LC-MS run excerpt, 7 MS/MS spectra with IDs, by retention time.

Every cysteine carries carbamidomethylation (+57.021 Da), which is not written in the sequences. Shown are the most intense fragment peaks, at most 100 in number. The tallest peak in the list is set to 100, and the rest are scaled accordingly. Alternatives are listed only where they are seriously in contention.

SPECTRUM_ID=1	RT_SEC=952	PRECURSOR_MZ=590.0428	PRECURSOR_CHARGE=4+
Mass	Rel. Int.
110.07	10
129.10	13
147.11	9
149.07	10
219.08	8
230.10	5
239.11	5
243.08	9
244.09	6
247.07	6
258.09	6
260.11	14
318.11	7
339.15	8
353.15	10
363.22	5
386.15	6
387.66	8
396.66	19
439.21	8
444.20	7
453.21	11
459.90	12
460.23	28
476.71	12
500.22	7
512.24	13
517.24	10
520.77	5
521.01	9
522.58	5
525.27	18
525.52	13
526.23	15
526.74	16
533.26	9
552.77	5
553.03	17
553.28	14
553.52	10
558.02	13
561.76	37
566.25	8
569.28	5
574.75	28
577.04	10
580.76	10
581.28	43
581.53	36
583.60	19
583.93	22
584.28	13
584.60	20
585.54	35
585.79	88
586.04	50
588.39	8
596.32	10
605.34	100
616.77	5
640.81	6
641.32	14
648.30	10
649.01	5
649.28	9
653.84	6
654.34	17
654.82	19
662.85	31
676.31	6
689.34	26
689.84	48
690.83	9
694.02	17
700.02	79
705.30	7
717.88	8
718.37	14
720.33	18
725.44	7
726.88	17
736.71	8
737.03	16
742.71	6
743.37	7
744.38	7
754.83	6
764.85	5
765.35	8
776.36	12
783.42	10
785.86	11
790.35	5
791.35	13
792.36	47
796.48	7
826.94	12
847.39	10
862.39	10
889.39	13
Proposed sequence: MQHNGHSLQDPSTQAHTRALK [high]
Calculated monoisotopic mass: 2356.1455 Da | Measured neutral mass: 2356.142 Da
Peak assignments:
m/z 147.11: y(1)
m/z 588.39: y(5)
m/z 725.44: y(6)
m/z 363.22: y(6)^2+
m/z 796.48: y(7)
m/z 605.34: y(11)^2+
m/z 662.85: y(12)^2+
m/z 726.88: y(13)^2+
m/z 783.42: y(14)^2+
m/z 826.94: y(15)^2+
m/z 654.34: y(18)^3+
m/z 700.02: y(19)^3+
m/z 525.27: y(19)^4+
m/z 742.71: y(20)^3+
m/z 260.11: b(2)
m/z 353.15: b(6)^2+
m/z 396.66: b(7)^2+
m/z 453.21: b(8)^2+
m/z 517.24: b(9)^2+
m/z 574.75: b(10)^2+
m/z 676.31: b(18)^3+
m/z 129.10: y(1)-H2O
m/z 596.32: y(11)-H2O^2+
m/z 653.84: y(12)-H2O^2+
m/z 717.88: y(13)-H2O^2+
m/z 718.37: y(13)-NH3^2+
m/z 243.08: b(2)-NH3
m/z 387.66: b(7)-H2O^2+
m/z 444.20: b(8)-H2O^2+
m/z 585.54: prec-H2O^4+
m/z 585.79: prec-NH3^4+
m/z 110.07: Imm-H
m/z 525.52: y(19)^4+ isotope
m/z 586.04: prec-NH3^4+ isotope

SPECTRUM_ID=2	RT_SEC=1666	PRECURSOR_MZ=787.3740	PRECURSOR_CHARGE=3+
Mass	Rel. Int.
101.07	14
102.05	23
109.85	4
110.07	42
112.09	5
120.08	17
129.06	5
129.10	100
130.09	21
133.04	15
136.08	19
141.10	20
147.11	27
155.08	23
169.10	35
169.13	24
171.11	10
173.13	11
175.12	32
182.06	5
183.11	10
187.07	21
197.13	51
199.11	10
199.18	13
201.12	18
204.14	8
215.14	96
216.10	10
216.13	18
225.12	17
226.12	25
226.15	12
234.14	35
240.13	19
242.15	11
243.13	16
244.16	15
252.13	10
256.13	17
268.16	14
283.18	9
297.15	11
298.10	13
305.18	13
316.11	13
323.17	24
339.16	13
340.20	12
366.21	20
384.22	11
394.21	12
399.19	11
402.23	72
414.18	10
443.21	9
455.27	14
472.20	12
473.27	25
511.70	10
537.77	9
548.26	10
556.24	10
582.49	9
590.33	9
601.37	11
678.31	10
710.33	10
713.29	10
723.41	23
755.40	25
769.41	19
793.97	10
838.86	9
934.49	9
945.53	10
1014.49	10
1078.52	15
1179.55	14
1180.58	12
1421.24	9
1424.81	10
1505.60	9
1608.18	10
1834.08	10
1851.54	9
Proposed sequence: ELNGENAYHCGLCLQKAPASK [fairly high]
Calculated monoisotopic mass: 2359.1049 Da | Measured neutral mass: 2359.100 Da
Peak assignments:
m/z 147.11: y(1)
m/z 234.14: y(2)
m/z 305.18: y(3)
m/z 402.23: y(4)
m/z 243.13: b(2)
m/z 129.10: y(1)-H2O
m/z 130.09: y(1)-NH3
m/z 216.13: y(2)-H2O
m/z 384.22: y(4)-H2O
m/z 225.12: b(2)-H2O
m/z 339.16: b(3)-H2O
m/z 102.05: a(1)
m/z 215.14: a(2)
m/z 240.13: int APA
m/z 256.13: int PAS
m/z 101.07: Imm-Q
m/z 110.07: Imm-H
m/z 133.04: Imm-C(cam)
m/z 136.08: Imm-Y

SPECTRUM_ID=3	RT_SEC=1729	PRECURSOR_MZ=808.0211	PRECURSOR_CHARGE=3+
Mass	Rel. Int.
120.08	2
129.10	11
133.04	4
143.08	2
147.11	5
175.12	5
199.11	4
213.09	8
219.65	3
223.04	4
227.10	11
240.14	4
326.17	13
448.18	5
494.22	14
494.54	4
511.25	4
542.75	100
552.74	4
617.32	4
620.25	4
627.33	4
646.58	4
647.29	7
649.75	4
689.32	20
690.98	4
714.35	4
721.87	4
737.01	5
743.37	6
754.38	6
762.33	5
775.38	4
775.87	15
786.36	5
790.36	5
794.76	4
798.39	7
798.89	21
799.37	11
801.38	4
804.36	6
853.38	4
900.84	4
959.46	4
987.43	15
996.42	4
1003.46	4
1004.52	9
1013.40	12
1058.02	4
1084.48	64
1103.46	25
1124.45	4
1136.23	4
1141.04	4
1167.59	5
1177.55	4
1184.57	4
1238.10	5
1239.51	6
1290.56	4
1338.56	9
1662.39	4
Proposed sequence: MEKTESFCPEVPPQDCGASPR [fairly high]
Calculated monoisotopic mass: 2421.0399 Da | Measured neutral mass: 2421.041 Da
Peak assignments:
m/z 175.12: y(1)
m/z 647.29: y(6)
m/z 762.33: y(7)
m/z 987.43: y(9)
m/z 494.22: y(9)^2+
m/z 1084.48: y(10)
m/z 542.75: y(10)^2+
m/z 853.38: b(7)
m/z 1013.40: b(8)
m/z 1239.51: b(10)
m/z 620.25: b(10)^2+
m/z 1338.56: b(11)
m/z 199.11: int PE-CO
m/z 227.10: int PE
m/z 326.17: int PEV
m/z 120.08: Imm-F
m/z 133.04: Imm-C(cam)

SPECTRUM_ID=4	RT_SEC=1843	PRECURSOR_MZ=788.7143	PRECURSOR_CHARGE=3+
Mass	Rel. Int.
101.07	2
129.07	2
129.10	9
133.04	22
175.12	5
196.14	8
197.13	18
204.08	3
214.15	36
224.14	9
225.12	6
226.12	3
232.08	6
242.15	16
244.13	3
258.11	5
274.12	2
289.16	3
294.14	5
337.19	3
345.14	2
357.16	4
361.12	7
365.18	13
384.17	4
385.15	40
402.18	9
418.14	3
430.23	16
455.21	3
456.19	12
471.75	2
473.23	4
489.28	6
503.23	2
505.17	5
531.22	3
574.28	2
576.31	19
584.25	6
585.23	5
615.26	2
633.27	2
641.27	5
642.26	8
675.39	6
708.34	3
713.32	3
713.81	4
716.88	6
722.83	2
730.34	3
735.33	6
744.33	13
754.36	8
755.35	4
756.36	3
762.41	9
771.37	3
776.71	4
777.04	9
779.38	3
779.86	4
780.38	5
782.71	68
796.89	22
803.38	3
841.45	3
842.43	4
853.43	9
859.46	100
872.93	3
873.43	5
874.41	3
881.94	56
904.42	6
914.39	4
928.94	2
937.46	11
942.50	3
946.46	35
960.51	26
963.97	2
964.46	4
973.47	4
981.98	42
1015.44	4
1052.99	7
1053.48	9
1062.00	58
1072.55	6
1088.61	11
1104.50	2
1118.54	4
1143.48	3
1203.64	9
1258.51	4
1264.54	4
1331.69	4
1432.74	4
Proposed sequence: QLCAEGLCTQDKTPSVSSINR [high]
Calculated monoisotopic mass: 2363.1209 Da | Measured neutral mass: 2363.121 Da
Peak assignments:
m/z 175.12: y(1)
m/z 289.16: y(2)
m/z 489.28: y(4)
m/z 576.31: y(5)
m/z 762.41: y(7)
m/z 859.46: y(8)
m/z 430.23: y(8)^2+
m/z 960.51: y(9)
m/z 1088.61: y(10)
m/z 1203.64: y(11)
m/z 1331.69: y(12)
m/z 1432.74: y(13)
m/z 716.88: y(13)^2+
m/z 796.89: y(14)^2+
m/z 853.43: y(15)^2+
m/z 881.94: y(16)^2+
m/z 946.46: y(17)^2+
m/z 981.98: y(18)^2+
m/z 1062.00: y(19)^2+
m/z 1118.54: y(20)^2+
m/z 242.15: b(2)
m/z 402.18: b(3)
m/z 841.45: y(8)-H2O
m/z 842.43: y(8)-NH3
m/z 942.50: y(9)-H2O
m/z 471.75: y(9)-H2O^2+
m/z 872.93: y(16)-H2O^2+
m/z 873.43: y(16)-NH3^2+
m/z 937.46: y(17)-H2O^2+
m/z 973.47: y(18)-NH3^2+
m/z 1052.99: y(19)-H2O^2+
m/z 1053.48: y(19)-NH3^2+
m/z 224.14: b(2)-H2O
m/z 225.12: b(2)-NH3
m/z 384.17: b(3)-H2O
m/z 385.15: b(3)-NH3
m/z 455.21: b(4)-H2O
m/z 456.19: b(4)-NH3
m/z 584.25: b(5)-H2O
m/z 585.23: b(5)-NH3
m/z 641.27: b(6)-H2O
m/z 642.26: b(6)-NH3
m/z 754.36: b(7)-H2O
m/z 755.35: b(7)-NH3
m/z 914.39: b(8)-H2O
m/z 1015.44: b(9)-H2O
m/z 1143.48: b(10)-H2O
m/z 1258.51: b(11)-H2O
m/z 744.33: b(13)-H2O^2+
m/z 101.07: a(1)
m/z 214.15: a(2)
m/z 782.71: prec-H2O^3+
m/z 204.08: int CA-CO
m/z 232.08: int CA
m/z 244.13: int DK
m/z 258.11: int AEG
m/z 274.12: int LC
m/z 345.14: int TQD
m/z 361.12: int CAE
m/z 418.14: int CAEG
m/z 503.23: int LCTQ
m/z 505.17: int CTQD
m/z 133.04: Imm-C(cam)

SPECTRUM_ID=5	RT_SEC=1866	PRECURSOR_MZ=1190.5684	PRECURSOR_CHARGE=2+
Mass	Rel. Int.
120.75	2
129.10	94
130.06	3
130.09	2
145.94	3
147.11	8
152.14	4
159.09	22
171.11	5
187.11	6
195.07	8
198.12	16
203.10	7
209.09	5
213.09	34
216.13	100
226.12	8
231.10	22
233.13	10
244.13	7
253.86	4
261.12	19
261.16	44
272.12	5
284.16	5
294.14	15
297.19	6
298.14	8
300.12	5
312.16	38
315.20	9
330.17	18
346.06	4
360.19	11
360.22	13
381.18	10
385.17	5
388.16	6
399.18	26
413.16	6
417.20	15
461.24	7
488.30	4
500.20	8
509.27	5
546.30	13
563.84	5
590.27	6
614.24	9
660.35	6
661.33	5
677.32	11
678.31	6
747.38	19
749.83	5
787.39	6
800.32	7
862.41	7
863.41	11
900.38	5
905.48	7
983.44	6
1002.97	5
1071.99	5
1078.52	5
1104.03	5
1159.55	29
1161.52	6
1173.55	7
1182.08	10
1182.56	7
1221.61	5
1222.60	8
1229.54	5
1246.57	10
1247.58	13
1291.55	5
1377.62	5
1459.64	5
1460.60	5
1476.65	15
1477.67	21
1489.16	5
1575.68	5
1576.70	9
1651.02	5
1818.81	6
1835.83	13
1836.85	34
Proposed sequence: ETVSKPYVTESPAEDSNWVNK [high]
Calculated monoisotopic mass: 2379.1230 Da | Measured neutral mass: 2379.122 Da
Peak assignments:
m/z 147.11: y(1)
m/z 261.16: y(2)
m/z 360.22: y(3)
m/z 546.30: y(4)
m/z 660.35: y(5)
m/z 747.38: y(6)
m/z 862.41: y(7)
m/z 1159.55: y(10)
m/z 1246.57: y(11)
m/z 1476.65: y(13)
m/z 1835.83: y(16)
m/z 231.10: b(2)
m/z 330.17: b(3)
m/z 417.20: b(4)
m/z 1221.61: b(11)
m/z 129.10: y(1)-H2O
m/z 130.09: y(1)-NH3
m/z 244.13: y(2)-NH3
m/z 1229.54: y(11)-NH3
m/z 1459.64: y(13)-NH3
m/z 1818.81: y(16)-NH3
m/z 213.09: b(2)-H2O
m/z 312.16: b(3)-H2O
m/z 399.18: b(4)-H2O
m/z 787.39: b(7)-H2O
m/z 203.10: a(2)
m/z 297.19: int VSK-H2O
m/z 298.14: int PAE
m/z 315.20: int VSK
m/z 385.17: int ESPA
m/z 388.16: int SNW
m/z 413.16: int PAED
m/z 461.24: int PYVT
m/z 500.20: int PAEDS
m/z 614.24: int PAEDSN
m/z 159.09: Imm-W
m/z 1247.58: y(11) isotope

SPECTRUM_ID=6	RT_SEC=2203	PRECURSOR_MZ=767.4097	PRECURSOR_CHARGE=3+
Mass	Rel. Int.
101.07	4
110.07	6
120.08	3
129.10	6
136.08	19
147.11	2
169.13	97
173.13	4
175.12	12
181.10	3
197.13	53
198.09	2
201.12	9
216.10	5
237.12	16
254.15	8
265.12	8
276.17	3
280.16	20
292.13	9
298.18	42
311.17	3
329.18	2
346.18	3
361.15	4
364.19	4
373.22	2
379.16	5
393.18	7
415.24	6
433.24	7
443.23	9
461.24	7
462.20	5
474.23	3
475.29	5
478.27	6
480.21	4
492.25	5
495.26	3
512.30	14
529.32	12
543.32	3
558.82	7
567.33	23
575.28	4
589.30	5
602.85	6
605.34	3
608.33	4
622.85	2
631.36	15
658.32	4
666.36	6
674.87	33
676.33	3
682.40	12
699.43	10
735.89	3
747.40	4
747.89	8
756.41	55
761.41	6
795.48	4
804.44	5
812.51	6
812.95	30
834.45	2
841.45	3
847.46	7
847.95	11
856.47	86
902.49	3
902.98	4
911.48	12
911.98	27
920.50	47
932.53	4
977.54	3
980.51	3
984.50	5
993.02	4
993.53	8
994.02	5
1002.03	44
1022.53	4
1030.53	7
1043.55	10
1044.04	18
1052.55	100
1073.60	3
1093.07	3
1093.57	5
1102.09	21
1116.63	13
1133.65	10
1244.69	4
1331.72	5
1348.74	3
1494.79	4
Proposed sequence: PVTYQSLYSGAPSHLGIPRTR [high]
Calculated monoisotopic mass: 2299.2073 Da | Measured neutral mass: 2299.207 Da
Peak assignments:
m/z 175.12: y(1)
m/z 276.17: y(2)
m/z 529.32: y(4)
m/z 699.43: y(6)
m/z 812.51: y(7)
m/z 475.29: y(8)^2+
m/z 1133.65: y(10)
m/z 567.33: y(10)^2+
m/z 602.85: y(11)^2+
m/z 631.36: y(12)^2+
m/z 1348.74: y(13)
m/z 674.87: y(13)^2+
m/z 756.41: y(14)^2+
m/z 812.95: y(15)^2+
m/z 856.47: y(16)^2+
m/z 920.50: y(17)^2+
m/z 1002.03: y(18)^2+
m/z 1052.55: y(19)^2+
m/z 1102.09: y(20)^2+
m/z 197.13: b(2)
m/z 298.18: b(3)
m/z 461.24: b(4)
m/z 589.30: b(5)
m/z 676.33: b(6)
m/z 512.30: y(4)-NH3
m/z 682.40: y(6)-NH3
m/z 795.48: y(7)-NH3
m/z 932.53: y(8)-NH3
m/z 1116.63: y(10)-NH3
m/z 558.82: y(10)-NH3^2+
m/z 1244.69: y(12)-NH3
m/z 622.85: y(12)-NH3^2+
m/z 1331.72: y(13)-NH3
m/z 666.36: y(13)-NH3^2+
m/z 1494.79: y(14)-NH3
m/z 747.40: y(14)-H2O^2+
m/z 747.89: y(14)-NH3^2+
m/z 804.44: y(15)-NH3^2+
m/z 847.46: y(16)-H2O^2+
m/z 847.95: y(16)-NH3^2+
m/z 911.48: y(17)-H2O^2+
m/z 911.98: y(17)-NH3^2+
m/z 993.02: y(18)-H2O^2+
m/z 1043.55: y(19)-H2O^2+
m/z 1044.04: y(19)-NH3^2+
m/z 1093.07: y(20)-H2O^2+
m/z 1093.57: y(20)-NH3^2+
m/z 280.16: b(3)-H2O
m/z 443.23: b(4)-H2O
m/z 658.32: b(6)-H2O
m/z 169.13: a(2)
m/z 433.24: a(4)
m/z 761.41: prec-H2O^3+
m/z 173.13: int VT-CO
m/z 198.09: int QS-H2O
m/z 201.12: int VT
m/z 216.10: int QS
m/z 237.12: int TY-CO
m/z 265.12: int TY
m/z 292.13: int YQ
m/z 311.17: int QSL-H2O
m/z 329.18: int QSL
m/z 346.18: int VTY-H2O
m/z 361.15: int YQS-H2O
m/z 364.19: int VTY
m/z 379.16: int YQS
m/z 393.18: int TYQ
m/z 480.21: int TYQS
m/z 492.25: int VTYQ
m/z 605.34: int PSHLGI
m/z 101.07: Imm-Q
m/z 110.07: Imm-H
m/z 136.08: Imm-Y

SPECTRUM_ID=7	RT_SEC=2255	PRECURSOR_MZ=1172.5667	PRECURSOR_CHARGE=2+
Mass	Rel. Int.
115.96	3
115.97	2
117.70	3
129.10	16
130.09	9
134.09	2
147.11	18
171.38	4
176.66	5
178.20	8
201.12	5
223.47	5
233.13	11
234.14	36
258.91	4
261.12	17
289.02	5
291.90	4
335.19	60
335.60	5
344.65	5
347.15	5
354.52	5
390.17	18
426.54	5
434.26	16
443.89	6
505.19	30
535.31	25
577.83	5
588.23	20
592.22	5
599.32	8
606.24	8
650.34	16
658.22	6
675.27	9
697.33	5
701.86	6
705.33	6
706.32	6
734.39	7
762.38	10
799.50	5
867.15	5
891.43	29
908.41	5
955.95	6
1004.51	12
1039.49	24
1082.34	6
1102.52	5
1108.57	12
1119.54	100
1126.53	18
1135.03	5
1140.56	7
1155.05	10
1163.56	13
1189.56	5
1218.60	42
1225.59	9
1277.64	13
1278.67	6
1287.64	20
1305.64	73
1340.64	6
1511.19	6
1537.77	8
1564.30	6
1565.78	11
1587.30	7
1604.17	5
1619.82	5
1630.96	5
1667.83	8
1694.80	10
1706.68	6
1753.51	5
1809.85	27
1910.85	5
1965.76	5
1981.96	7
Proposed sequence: ARSLGNYELDVSPYEDTVTSK [high]
Calculated monoisotopic mass: 2343.1230 Da | Measured neutral mass: 2343.119 Da
Peak assignments:
m/z 147.11: y(1)
m/z 234.14: y(2)
m/z 335.19: y(3)
m/z 434.26: y(4)
m/z 535.31: y(5)
m/z 650.34: y(6)
m/z 1039.49: y(9)
m/z 1126.53: y(10)
m/z 1225.59: y(11)
m/z 1340.64: y(12)
m/z 599.32: b(6)
m/z 762.38: b(7)
m/z 891.43: b(8)
m/z 1004.51: b(9)
m/z 1119.54: b(10)
m/z 1218.60: b(11)
m/z 1305.64: b(12)
m/z 701.86: b(13)^2+
m/z 1565.78: b(14)
m/z 1694.80: b(15)
m/z 1809.85: b(16)
m/z 1910.85: b(17)
m/z 955.95: b(17)^2+
m/z 129.10: y(1)-H2O
m/z 130.09: y(1)-NH3
m/z 1102.52: b(10)-NH3
m/z 1287.64: b(12)-H2O
m/z 1277.64: a(12)
m/z 1537.77: a(14)
m/z 1163.56: prec-H2O^2+
m/z 201.12: int SL
m/z 233.13: int PY-CO
m/z 261.12: int PY
m/z 390.17: int PYE
m/z 505.19: int PYED
m/z 606.24: int PYEDT

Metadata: Conditions of this sample: run type: standard. Fragmentation was done with HCD. No biological sample was used; the peptides were synthesised.